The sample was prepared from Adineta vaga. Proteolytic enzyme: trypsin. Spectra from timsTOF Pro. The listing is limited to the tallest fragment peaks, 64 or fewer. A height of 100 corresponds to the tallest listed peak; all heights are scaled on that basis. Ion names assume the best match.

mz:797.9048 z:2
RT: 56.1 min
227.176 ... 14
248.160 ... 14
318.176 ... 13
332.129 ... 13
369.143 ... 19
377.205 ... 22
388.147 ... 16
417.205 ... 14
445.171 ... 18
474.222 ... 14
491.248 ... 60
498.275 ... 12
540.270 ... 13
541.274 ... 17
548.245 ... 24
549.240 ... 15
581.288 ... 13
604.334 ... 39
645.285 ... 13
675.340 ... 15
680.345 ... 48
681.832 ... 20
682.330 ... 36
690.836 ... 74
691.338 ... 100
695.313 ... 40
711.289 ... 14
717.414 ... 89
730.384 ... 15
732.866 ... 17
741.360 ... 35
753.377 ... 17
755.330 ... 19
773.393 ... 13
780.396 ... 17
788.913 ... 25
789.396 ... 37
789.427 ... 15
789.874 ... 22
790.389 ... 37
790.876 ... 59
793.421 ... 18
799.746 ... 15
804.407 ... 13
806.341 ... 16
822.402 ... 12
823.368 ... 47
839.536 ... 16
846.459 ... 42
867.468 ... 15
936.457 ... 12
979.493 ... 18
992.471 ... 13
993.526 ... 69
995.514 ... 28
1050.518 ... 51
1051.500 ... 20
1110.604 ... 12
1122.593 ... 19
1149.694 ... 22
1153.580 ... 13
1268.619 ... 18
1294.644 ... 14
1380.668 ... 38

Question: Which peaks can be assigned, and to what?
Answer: {"y2": 248.160, "y3": 377.205, "int. SDGQ": 388.147, "b4": 417.205, "b5": 474.222, "y4": 491.248, "y10-17^2": 581.288, "y5": 604.334, "y12-18^2": 681.832, "y12-17^2": 682.330, "y12^2": 690.836, "y12^2 13C": 691.338, "y6": 717.414, "y13^2": 741.360, "prec-17^2": 789.396, "y7": 846.459, "y8": 993.526, "y12": 1380.668}

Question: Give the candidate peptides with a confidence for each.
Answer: LTSDGQFELLNETK
How sure: 0.99
Likely co-fragmented peptide: AMETLNIQFGSNDR (2+), giving b3 332.129, y5 548.245, y6 695.313, b7 773.393, y7 823.368, y8 936.457